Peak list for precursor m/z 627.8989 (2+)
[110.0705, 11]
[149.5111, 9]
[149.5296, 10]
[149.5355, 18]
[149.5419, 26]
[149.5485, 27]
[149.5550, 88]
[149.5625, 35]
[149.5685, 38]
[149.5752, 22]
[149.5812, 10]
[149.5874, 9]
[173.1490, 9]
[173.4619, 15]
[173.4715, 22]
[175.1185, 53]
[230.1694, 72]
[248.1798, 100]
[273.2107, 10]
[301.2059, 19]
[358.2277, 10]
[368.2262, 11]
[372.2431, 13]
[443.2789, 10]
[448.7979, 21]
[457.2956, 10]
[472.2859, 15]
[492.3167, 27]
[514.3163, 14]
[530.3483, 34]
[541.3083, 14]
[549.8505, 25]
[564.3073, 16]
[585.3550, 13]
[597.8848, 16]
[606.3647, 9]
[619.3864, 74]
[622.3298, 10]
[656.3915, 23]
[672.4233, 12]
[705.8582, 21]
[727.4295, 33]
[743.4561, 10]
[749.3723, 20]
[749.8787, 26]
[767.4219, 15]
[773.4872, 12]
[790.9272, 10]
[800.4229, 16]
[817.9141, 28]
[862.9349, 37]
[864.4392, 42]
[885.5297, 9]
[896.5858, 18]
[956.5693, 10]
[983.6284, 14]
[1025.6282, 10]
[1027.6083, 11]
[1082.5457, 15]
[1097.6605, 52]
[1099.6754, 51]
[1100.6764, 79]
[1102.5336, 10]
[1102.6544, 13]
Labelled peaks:
y1: 175.12
y6: 896.59
y6 2+: 448.80
b3: 773.49
b5: 983.63
b5 2+: 492.32
y3-NH3: 368.23
p-NH3 2+: 619.39
cleaved tag: 230.17
Proposed peptide: [TMT6plex]-EGK[TMT6plex]PIPR (highly likely)
PTMs: a TMT 6/10/11-plex tag on the N-terminus and a TMT 6/10/11-plex tag on K3 | Mass error: -2.3 ppm | Share of listed intensity explained: 20% | Bond coverage: 4 of 6 | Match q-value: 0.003 | Residues whose order the peaks leave open: G2-K3, P4-I5

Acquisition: The biological source of the sample is Thermochaetoides thermophila. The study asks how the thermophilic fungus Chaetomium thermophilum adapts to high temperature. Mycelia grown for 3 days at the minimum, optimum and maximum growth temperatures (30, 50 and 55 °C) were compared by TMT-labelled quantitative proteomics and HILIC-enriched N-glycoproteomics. Conditions of this sample: strain: CGMCC 3.17990; material: mycelium; medium: CCM medium; time: 3 days growth; temperature: 30, 50 and 55 °C mixed in one TMT set; fraction: 11. Digestion protease: trypsin. Which instrument and fragmentation? Q Exactive Plus and HCD.